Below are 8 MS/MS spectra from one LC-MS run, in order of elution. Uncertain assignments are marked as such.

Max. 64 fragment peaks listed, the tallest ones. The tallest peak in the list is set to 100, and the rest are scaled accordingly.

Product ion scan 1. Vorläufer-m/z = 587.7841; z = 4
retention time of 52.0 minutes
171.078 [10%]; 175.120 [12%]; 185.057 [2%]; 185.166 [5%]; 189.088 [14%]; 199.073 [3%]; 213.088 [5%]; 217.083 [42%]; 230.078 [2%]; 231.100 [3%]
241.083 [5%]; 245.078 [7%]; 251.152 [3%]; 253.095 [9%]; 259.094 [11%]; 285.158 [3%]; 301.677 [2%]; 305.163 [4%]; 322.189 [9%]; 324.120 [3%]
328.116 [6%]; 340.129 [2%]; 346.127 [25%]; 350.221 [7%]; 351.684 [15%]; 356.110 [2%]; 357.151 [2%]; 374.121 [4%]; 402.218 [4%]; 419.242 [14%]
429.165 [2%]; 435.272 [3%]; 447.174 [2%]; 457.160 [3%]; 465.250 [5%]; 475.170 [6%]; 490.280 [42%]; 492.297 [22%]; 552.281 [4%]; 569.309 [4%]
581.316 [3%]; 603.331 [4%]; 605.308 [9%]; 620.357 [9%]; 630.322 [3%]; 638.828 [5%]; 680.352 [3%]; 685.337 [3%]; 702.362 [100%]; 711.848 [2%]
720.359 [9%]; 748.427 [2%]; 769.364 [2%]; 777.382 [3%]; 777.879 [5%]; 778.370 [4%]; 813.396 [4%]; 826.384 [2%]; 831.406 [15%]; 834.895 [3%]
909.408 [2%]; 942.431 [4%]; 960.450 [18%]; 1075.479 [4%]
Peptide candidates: {"VIHDSQN[+0.9840]NYDREQQQGLFR": 0.55, "VIHDSQNN[+0.9840]YDREQQQGLFR": 0.45}
Localization is not certain.
Peak labels, assuming the first: {"175.12": "y1+", "185.17": "a2+", "305.16": "y2-NH3+", "322.19": "y2+", "340.13": "internal HDS", "350.22": "b3+", "435.27": "y3+", "465.25": "b4+", "492.30": "y4+", "552.28": "b5+", "581.32": "y9++", "603.33": "y5-NH3+", "620.36": "y5+", "638.83": "y10++", "711.85": "y11-NH3++", "720.36": "y11++", "777.38": "y12++", "777.88": "y12++ M+1", "826.38": "y13-NH3++", "834.90": "y13++", "909.41": "b8+"}

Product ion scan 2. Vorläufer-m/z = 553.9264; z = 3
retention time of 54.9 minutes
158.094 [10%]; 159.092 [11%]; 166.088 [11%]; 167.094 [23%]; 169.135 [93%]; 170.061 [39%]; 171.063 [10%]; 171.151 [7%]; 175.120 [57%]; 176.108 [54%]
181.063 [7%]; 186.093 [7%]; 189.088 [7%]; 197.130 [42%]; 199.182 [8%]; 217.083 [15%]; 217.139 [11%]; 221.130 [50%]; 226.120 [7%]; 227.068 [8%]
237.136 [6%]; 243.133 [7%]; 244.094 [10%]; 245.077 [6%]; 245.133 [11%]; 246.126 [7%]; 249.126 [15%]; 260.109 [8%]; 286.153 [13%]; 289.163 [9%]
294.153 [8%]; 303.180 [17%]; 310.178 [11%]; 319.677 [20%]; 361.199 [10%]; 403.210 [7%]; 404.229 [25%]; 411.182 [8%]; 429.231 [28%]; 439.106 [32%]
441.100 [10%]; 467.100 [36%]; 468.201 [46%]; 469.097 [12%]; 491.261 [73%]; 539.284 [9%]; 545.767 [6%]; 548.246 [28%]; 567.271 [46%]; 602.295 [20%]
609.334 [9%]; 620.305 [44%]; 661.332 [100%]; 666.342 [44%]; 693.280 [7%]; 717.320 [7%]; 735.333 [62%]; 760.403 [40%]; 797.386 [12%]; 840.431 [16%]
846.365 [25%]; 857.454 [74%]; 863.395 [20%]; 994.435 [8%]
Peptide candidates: {"[+57.0215]-SWHVVMQDESTQR": 0.50, "SWH[+57.0215]VVMQDESTQR": 0.20}
Localization is not certain.
Peak labels, assuming the first: {"158.09": "y1-NH3+", "159.09": "immonium W", "175.12": "y1+", "286.15": "y2-NH3+", "303.18": "y2+", "404.23": "y3+", "468.20": "b3+", "491.26": "y4+", "567.27": "b4+", "602.30": "y5-H2O+", "620.31": "y5+", "666.34": "b5+", "717.32": "y6-H2O+", "735.33": "y6+", "797.39": "b6+", "846.37": "y7-NH3+", "863.40": "y7+", "994.44": "y8+"}

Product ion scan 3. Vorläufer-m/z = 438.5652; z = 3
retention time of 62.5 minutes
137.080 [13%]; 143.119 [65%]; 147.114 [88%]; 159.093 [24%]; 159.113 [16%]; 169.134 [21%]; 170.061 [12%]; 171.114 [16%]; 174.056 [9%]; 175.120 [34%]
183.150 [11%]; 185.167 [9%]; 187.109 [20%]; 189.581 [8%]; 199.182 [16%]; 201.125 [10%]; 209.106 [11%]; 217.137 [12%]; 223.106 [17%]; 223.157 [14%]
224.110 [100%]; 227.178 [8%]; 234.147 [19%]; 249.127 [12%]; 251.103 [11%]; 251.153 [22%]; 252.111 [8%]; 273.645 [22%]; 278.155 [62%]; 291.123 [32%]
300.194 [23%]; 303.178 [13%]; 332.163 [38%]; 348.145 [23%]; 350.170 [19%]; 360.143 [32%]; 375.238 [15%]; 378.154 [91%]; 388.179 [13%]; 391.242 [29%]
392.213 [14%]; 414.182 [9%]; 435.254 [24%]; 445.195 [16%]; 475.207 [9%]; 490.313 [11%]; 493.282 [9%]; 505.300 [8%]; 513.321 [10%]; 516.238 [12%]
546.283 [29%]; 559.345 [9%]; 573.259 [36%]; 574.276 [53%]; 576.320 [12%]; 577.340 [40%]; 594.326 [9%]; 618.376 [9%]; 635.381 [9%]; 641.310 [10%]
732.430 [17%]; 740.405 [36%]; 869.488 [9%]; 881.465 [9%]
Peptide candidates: {"HH[+15.9949]SPVYSVIMK": 0.40, "H[+15.9949]HSPVYSVIMK": 0.30}
Localization is not certain.
Peak labels, assuming the first: {"147.11": "y1+", "189.58": "b3++", "278.16": "y2+", "291.12": "b2+", "300.19": "internal SVI", "360.14": "b3-H2O+", "378.15": "b3+", "391.24": "y3+", "475.21": "b4+", "490.31": "y4+", "546.28": "a5+", "574.28": "b5+", "577.34": "y5+", "740.41": "y6+"}

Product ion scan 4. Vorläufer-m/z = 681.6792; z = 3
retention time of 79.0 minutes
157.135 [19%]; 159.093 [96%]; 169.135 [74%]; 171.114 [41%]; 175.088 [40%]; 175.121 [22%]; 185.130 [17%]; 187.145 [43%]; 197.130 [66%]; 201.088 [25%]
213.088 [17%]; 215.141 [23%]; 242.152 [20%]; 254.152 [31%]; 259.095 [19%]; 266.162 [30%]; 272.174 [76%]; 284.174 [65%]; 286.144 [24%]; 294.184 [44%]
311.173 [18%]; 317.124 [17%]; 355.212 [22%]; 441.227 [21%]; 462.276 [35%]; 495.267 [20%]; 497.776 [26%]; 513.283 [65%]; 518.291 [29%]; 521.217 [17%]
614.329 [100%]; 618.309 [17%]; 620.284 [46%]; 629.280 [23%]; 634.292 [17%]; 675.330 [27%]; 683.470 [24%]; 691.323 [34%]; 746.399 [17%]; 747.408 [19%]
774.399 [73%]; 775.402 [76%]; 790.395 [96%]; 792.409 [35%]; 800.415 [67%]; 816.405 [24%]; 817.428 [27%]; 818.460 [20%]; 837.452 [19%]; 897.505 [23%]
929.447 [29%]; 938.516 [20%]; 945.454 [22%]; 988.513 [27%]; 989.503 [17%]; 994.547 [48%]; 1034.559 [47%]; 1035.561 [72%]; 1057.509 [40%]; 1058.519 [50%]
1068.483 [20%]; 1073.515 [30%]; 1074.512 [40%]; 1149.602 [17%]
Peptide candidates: {"VAYHFGVPVGAEW[+15.9949]TGTAHK": 0.35, "VAYHFGVP[+15.9949]VGAEWTGTAHK": 0.30, "VAYH[+15.9949]FGVPVGAEWTGTAHK": 0.10}
Localization is not certain.
Peak labels, assuming the first: {"159.09": "immonium W", "171.11": "b2+", "254.15": "internal GVP", "266.16": "y2-H2O+", "284.17": "y2+", "355.21": "y3+", "441.23": "internal HFGV", "495.27": "y5-H2O+", "513.28": "y5+", "614.33": "y6+", "618.31": "b5+", "675.33": "b6+", "774.40": "b7+", "816.41": "y7+", "945.45": "y8+", "1073.52": "y10+", "1074.51": "y10+ M+1"}

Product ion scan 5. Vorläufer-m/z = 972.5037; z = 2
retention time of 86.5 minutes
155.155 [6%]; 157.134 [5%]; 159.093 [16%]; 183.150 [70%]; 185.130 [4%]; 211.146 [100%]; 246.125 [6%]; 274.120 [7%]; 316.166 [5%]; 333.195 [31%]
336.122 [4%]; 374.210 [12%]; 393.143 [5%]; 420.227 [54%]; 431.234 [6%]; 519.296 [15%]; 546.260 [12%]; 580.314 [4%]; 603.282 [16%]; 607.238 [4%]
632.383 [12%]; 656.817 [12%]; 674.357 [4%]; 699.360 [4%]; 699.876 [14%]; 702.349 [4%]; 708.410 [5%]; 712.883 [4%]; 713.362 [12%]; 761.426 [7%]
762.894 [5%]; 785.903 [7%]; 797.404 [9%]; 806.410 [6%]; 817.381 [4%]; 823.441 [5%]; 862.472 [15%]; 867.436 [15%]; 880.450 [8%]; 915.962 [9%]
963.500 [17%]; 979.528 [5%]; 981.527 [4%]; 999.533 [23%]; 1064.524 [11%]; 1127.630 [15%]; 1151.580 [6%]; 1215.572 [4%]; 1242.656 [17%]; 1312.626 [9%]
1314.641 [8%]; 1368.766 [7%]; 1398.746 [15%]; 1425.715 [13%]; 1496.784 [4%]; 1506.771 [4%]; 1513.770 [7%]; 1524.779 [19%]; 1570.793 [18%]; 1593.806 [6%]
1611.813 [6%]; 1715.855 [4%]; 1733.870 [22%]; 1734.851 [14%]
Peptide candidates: {"[+26.0157]-IAYGDGVDKHTELVSWK": 0.65}
Peak labels: {"159.09": "immonium W", "183.15": "a2+", "211.15": "b2+", "246.13": "internal SW-CO", "274.12": "internal SW", "316.17": "y2-NH3+", "333.20": "y2+", "336.12": "internal YGD", "374.21": "b3+", "393.14": "internal YGDG", "420.23": "y3+", "431.23": "b4+", "519.30": "y4+", "546.26": "b5+", "603.28": "b6+", "632.38": "y5+", "656.82": "b12++", "674.36": "a7+", "699.88": "y12++", "702.35": "b7+", "713.36": "b13++", "761.43": "y6+", "762.89": "b14++", "785.90": "y14++", "797.40": "b15-H2O++", "806.41": "b15++", "817.38": "b8+", "862.47": "y7+", "867.44": "y15++", "963.50": "precursor-H2O++", "981.53": "y8-H2O+", "999.53": "y8+", "1064.52": "b10-H2O+", "1127.63": "y9+", "1242.66": "y10+", "1312.63": "b12+", "1398.75": "y12+", "1425.72": "b13+", "1496.78": "a14+", "1506.77": "b14-H2O+", "1513.77": "y13+", "1524.78": "b14+", "1570.79": "y14+", "1593.81": "b15-H2O+", "1611.81": "b15+", "1715.86": "y15-H2O+", "1733.87": "y15+"}

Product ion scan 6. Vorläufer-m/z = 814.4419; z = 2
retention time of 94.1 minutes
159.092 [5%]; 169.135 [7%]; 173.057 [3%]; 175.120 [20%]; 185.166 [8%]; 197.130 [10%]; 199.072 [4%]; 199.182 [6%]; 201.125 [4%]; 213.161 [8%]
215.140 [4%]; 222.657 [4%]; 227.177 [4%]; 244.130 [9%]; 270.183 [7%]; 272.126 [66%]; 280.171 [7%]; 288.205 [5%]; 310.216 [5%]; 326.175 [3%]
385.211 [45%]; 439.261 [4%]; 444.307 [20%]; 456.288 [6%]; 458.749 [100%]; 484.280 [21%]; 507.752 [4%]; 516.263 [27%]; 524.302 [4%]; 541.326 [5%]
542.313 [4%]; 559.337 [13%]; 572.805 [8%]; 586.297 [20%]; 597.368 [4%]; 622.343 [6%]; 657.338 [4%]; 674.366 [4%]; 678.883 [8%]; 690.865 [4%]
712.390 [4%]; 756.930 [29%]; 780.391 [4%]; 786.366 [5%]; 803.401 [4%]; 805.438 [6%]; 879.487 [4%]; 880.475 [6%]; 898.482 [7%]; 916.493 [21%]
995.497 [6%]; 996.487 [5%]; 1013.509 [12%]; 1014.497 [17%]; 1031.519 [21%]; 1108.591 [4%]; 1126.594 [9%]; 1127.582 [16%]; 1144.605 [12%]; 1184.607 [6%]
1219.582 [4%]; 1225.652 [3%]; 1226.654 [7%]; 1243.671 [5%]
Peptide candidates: {"DGVLVIN[+0.9840]IEDDRIR": 0.99}
Peak labels: {"173.06": "b2+", "175.12": "y1+", "185.17": "internal VL-CO", "213.16": "internal VL", "244.13": "a3+", "270.18": "internal GVL", "272.13": "b3+", "288.21": "y2+", "385.21": "b4+", "444.31": "y3+", "456.29": "a5+", "458.75": "y7++", "484.28": "b5+", "507.75": "y8-NH3++", "516.26": "y8++", "541.33": "y4-H2O+", "542.31": "y4-NH3+", "559.34": "y4+", "572.81": "y9++", "597.37": "b6+", "622.34": "y10++", "657.34": "y5-NH3+", "674.37": "y5+", "678.88": "y11++", "712.39": "b7+", "756.93": "y13++", "803.40": "y6+", "805.44": "precursor-H2O++", "898.48": "y7-H2O+", "916.49": "y7+", "1013.51": "y8-H2O+", "1014.50": "y8-NH3+", "1031.52": "y8+", "1126.59": "y9-H2O+", "1127.58": "y9-NH3+", "1144.61": "y9+", "1225.65": "y10-H2O+", "1226.65": "y10-NH3+", "1243.67": "y10+"}

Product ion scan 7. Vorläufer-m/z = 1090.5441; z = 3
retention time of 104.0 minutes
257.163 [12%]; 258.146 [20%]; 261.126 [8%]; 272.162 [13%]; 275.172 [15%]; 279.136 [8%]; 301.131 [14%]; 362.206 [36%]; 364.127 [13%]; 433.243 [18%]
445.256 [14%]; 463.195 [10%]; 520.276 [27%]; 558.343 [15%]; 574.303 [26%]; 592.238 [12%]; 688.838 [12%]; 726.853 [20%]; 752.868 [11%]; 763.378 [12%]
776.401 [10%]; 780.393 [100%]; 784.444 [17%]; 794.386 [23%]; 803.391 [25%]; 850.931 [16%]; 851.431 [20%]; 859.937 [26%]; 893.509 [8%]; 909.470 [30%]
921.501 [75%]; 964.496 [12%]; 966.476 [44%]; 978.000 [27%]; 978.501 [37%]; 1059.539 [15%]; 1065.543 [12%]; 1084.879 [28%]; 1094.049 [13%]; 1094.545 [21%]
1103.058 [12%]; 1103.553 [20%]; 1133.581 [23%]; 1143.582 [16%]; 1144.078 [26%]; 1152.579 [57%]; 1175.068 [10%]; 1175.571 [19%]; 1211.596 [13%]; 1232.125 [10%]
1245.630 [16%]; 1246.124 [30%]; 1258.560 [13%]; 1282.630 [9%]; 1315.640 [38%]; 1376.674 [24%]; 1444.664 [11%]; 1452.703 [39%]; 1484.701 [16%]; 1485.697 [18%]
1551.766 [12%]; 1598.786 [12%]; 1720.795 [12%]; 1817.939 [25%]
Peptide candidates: {"[+42.0106]-FRVEPLHPDQDQTLVHYSVWPYSASQK": 0.65}
Peak labels: {"257.16": "y2-H2O+", "258.15": "y2-NH3+", "261.13": "internal PY", "275.17": "y2+", "301.13": "internal HY", "362.21": "y3+", "433.24": "y4+", "445.26": "b3+", "520.28": "y5+", "574.30": "b4+", "688.84": "b11++", "726.85": "y12++", "752.87": "b12++", "780.39": "y7+", "784.44": "b6+", "794.39": "b13-H2O++", "803.39": "b13++", "850.93": "b14-H2O++", "851.43": "b14-H2O++ M+1", "859.94": "b14++", "893.51": "a7+", "909.47": "b15++", "921.50": "b7+", "966.48": "y8+", "978.00": "b16++", "978.50": "b16++ M+1", "1059.54": "b17++", "1065.54": "y9+", "1084.88": "precursor-NH3+++", "1094.05": "b18-H2O++", "1094.55": "b18-NH3++", "1103.06": "b18++", "1103.55": "b18++ M+1", "1133.58": "b9+", "1143.58": "b19-H2O++", "1144.08": "b19-NH3++", "1152.58": "y10+", "1175.07": "y20++", "1175.57": "y20++ M+1", "1245.63": "b20++", "1246.12": "b20++ M+1", "1315.64": "y11+", "1376.67": "b11+", "1452.70": "y12+", "1551.77": "y13+", "1817.94": "b15+"}

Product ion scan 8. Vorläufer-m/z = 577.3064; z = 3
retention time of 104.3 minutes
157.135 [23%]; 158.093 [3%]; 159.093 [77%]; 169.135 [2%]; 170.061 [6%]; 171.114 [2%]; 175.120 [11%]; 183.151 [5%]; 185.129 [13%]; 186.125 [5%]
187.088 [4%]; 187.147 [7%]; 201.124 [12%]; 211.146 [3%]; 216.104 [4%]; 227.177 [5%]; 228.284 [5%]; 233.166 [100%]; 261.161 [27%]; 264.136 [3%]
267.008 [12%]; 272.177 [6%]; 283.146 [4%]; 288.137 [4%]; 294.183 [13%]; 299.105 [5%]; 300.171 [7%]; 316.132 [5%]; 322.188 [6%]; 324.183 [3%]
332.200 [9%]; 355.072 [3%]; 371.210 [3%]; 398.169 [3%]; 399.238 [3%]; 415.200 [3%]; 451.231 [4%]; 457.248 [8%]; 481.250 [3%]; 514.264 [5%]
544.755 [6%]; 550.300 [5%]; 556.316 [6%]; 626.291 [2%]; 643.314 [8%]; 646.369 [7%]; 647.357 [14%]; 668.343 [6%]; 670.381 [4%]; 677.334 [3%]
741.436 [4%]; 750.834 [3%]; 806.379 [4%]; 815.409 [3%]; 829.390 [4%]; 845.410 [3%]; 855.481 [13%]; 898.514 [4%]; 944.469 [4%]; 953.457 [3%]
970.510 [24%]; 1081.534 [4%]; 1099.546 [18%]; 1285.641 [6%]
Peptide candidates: {"FIALWENNK[+58.0055]VYFK": 0.70}
Peak labels: {"157.14": "internal IA-CO", "159.09": "immonium W", "185.13": "internal IA", "233.17": "a2+", "261.16": "b2+", "272.18": "internal LW-CO", "288.14": "internal WE-CO", "294.18": "y2+", "300.17": "internal LW", "316.13": "internal WE", "332.20": "b3+", "371.21": "internal ALW", "415.20": "internal NNK[+58.0055]", "457.25": "y3+", "514.26": "internal NNK[+58.0055]V", "556.32": "y4+", "643.31": "y9++", "970.51": "y7+", "1081.53": "y8-H2O+", "1099.55": "y8+", "1285.64": "y9+"}

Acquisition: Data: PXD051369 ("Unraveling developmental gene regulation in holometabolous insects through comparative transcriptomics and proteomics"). Sample source (organism): Bombyx mori. Sample details: material: whole animal; time: egg, freshly laid (white); stage: egg. enzyme=trypsin. Acquisition details: instrument Orbitrap Exploris 480, fragmentation HCD.